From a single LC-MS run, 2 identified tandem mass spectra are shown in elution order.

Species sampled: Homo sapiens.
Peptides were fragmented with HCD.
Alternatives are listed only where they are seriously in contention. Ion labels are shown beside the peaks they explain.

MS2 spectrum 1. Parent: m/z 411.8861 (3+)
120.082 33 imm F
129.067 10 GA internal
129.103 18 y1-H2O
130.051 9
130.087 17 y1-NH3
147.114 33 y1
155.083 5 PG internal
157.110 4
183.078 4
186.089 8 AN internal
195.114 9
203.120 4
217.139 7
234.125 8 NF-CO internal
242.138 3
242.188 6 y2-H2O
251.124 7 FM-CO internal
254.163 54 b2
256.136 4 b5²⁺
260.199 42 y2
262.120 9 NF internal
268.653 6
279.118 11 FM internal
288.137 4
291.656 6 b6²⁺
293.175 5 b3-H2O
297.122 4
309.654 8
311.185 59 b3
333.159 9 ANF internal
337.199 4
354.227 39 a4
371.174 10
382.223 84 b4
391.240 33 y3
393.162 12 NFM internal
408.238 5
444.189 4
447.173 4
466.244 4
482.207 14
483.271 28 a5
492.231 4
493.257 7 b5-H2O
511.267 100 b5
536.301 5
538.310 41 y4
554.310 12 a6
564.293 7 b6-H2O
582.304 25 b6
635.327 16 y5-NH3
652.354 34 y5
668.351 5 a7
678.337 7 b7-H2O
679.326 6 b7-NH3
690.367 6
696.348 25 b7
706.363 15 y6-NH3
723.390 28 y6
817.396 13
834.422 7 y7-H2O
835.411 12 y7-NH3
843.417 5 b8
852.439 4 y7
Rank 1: RPGAEANFMLK
Estimated probability: 0.99

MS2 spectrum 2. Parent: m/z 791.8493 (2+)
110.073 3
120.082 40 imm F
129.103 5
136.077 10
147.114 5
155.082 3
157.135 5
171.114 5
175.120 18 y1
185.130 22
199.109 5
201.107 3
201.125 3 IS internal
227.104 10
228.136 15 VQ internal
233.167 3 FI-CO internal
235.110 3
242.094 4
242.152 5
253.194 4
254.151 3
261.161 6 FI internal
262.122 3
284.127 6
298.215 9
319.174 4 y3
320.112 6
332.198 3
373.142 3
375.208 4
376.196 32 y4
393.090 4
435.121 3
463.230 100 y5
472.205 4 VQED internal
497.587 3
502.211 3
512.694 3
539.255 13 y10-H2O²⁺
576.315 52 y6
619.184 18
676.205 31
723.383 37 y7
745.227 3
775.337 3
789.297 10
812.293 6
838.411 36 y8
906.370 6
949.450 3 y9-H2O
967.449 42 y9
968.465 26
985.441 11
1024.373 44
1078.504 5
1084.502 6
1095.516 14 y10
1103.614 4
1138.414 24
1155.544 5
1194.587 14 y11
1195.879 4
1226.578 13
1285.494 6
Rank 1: (+42.01)-WC(+57.02)VQEDFISGGSR
Estimated probability: 0.90